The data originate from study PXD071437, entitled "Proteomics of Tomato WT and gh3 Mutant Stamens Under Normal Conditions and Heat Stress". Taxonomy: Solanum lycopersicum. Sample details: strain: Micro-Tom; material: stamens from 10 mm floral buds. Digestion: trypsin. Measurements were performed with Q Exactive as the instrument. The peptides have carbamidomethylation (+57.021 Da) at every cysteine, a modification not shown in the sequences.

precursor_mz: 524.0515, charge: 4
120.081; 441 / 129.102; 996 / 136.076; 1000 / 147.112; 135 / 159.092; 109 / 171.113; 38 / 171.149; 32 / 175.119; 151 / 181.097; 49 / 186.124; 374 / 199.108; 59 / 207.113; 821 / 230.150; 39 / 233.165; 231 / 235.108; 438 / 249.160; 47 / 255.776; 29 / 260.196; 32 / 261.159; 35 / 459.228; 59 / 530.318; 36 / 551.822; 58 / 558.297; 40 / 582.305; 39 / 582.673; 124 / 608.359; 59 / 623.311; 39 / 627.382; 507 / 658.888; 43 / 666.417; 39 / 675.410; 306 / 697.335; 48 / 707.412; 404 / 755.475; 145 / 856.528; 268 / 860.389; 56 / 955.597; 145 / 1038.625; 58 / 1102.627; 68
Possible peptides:
#1 AYIFGKPTIM(ox)VTKPEIIR [99%]
Modifications: oxidation on M10
Formula: C98H161N23O25S
Theoretical neutral mass: 2092.1755 Da
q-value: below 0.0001
Source protein: GLYCOALKALOID METABOLISM 4 (GAME4, A0A3Q7J325)
Position in protein: 87-104
Order taken from the database: A1-Y2, F4-K6, P14-I17
Marked peaks:
136.08 imm(Y)
207.11 a2
627.38 y5
120.08 imm(F)
235.11 b2
707.41 y12++
186.12 int. GK
675.41 y12-CH4SO++
856.53 y7
233.17 int. IF-CO
175.12 y1
755.48 y6
955.60 y8
582.67 y15+++
1102.63 y9
459.23 int. PTIM(ox)
199.11 int. PT
608.36 y10++
1038.63 y9-CH4SO
551.82 y9++
181.10 int. PT-H2O
658.89 y11++
558.30 int. PTIM(ox)V
230.15 int. TK
171.11 int. PT-CO
261.16 int. IF